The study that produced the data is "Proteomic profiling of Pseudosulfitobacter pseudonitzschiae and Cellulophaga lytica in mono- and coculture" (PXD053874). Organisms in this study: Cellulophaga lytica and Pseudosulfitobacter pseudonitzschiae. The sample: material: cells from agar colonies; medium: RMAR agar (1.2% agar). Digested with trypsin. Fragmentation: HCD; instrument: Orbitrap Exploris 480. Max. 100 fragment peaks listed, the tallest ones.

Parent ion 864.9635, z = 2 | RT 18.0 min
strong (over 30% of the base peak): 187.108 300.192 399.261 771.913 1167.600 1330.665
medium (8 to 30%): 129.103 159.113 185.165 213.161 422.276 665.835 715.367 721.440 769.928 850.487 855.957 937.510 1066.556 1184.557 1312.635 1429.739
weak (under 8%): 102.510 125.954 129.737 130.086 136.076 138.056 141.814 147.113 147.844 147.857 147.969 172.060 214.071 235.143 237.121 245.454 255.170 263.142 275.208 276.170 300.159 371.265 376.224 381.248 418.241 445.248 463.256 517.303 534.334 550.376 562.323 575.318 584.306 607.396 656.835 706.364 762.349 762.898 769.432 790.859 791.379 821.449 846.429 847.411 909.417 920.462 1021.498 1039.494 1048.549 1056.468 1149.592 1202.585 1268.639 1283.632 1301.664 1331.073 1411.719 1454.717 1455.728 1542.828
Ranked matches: {"SVLVYTESENGKFKK": 0.99}
Mods: none; Chemical formula: C78H125N19O25; Monoisotopic mass: 1727.9094 Da; Taxon: Cellulophaga lytica; Neutral mass: 1727.912 Da; Residues the ladder does not order: none
Matched peaks: {"147.11": "y(1)", "275.21": "y(2)", "422.28": "y(3)", "550.38": "y(4)", "607.40": "y(5)", "721.44": "y(6)", "850.49": "y(7)", "937.51": "y(8)", "1066.56": "y(9)", "1167.60": "y(10)", "584.31": "y(10)^2", "1330.67": "y(11)", "665.84": "y(11)^2", "1429.74": "y(12)", "715.37": "y(12)^2", "1542.83": "y(13)", "771.91": "y(13)^2", "821.45": "y(14)^2", "187.11": "b(2)", "300.19": "b(3)", "399.26": "b(4)", "562.32": "b(5)", "1454.72": "b(13)", "129.10": "y(1)-18", "130.09": "y(1)-17", "1048.55": "y(9)-18", "1149.59": "y(10)-18", "656.84": "y(11)-18^2", "1411.72": "y(12)-18", "706.36": "y(12)-18^2", "381.25": "b(4)-18", "159.11": "a(2)", "371.27": "a(4)", "855.96": "precursor-18^2", "185.17": "int(VL-28)", "213.16": "int(VL)", "235.14": "int(VY-28)", "263.14": "int(VY)", "276.17": "int(KF)", "376.22": "int(LVY)", "136.08": "imm. Y", "1455.73": "b(13) iso1"}